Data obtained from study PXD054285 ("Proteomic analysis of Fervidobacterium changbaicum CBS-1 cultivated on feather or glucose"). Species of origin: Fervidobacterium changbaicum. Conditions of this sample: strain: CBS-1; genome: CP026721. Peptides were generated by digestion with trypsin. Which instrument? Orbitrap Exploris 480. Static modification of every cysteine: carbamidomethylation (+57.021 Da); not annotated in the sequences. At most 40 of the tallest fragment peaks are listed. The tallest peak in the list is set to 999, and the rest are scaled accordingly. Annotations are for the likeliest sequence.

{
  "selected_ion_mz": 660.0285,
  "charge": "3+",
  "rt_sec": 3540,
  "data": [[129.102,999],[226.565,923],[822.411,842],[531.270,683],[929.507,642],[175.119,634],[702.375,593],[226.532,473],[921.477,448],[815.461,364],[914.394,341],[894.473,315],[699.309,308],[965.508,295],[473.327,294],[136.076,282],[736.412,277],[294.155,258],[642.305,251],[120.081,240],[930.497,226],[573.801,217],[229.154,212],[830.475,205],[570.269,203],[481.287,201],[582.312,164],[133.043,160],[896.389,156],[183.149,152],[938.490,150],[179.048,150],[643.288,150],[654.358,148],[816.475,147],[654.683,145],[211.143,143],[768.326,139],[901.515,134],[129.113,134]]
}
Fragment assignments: 129.113 = a1 | 175.119 = y1 | 481.287 = b4 | 573.801 = b10-NH3^2 | 582.312 = b10^2 | 654.358 = precursor-NH3^3 | 702.375 = y6 | 815.461 = y7 | 822.411 = b7 | 921.477 = b8 | 929.507 = y8
Putative peptide: RPNIPEDVKNLGVEIER
ID confidence: strong, 90%
Precursor mass error: -0.3 ppm
Intensity explained: 34%
Bonds covered: 7 of 16
Taxon: Fervidobacterium changbaicum
Neutral mass: 1977.064 Da
Order not shown by the fragments: R1-I4, P5-D7, G12-E16